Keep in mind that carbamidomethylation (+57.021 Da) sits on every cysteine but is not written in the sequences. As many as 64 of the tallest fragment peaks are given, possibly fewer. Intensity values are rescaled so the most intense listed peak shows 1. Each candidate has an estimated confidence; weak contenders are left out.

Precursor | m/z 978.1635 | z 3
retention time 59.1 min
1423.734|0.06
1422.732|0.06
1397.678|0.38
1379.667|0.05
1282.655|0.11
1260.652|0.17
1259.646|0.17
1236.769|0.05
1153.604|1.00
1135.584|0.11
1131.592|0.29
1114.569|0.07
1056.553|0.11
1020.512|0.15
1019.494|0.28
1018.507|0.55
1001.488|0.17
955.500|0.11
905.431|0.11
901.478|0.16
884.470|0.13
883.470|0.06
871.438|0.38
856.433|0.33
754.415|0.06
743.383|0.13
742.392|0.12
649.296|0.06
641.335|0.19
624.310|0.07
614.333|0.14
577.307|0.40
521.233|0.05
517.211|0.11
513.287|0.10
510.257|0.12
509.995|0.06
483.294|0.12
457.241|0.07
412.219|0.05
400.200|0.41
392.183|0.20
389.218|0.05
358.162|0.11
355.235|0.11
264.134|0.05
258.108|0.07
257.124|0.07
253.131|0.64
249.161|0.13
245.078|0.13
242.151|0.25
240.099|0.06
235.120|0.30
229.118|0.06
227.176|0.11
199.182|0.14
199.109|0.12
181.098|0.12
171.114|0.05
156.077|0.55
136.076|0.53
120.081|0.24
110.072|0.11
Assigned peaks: y1 at 156.08, y2 at 253.13, y3 at 400.20, y4 at 513.29, y6 at 742.39, y7 at 856.43, y8 at 955.50, y9 at 1056.55, y10 at 1153.60, y10 2+ at 577.31, y11 at 1282.66, y12 at 1397.68, b2 at 227.18, b3 at 355.24, b4 at 483.29, b5 at 614.33, b6 at 743.38, b7 at 871.44, b8 at 1018.51, b9 at 1131.59, b10 at 1259.65, y2-H2O at 235.12, y10-H2O at 1135.58, y12-H2O at 1379.67, b8-NH3 at 1001.49, b9-NH3 at 1114.57, a2 at 199.18, internal PT-CO at 171.11, internal PT-H2O at 181.10, internal PT at 199.11, internal LD at 229.12, internal EQ-H2O at 240.10, internal LQ at 242.15, internal DE at 245.08, internal QQ at 257.12, internal EQ at 258.11, internal LDE at 358.16, internal QFI at 389.22, internal YLD at 392.18, internal PTVN at 412.22, internal NTQI at 457.24, internal QQME at 517.21, H immonium at 110.07, F immonium at 120.08, Y immonium at 136.08, b10 iso1 at 1260.65
Ranked matches:
  LLQQMEQFIQYLDEPTVNTQIFPH (99%)
PTMs: none
Elemental formula: C134H202N32O40S
Intensity explained: 84%
Cleavages seen: 20 of 23
From protein: N-terminal kinase-like protein (SCYL1, Q96KG9)
Residues: 369-392
Taxon: Homo sapiens
Order taken from the database: Y11-L12, T19-Q20

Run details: Species sampled: Homo sapiens. Dissociation method: HCD.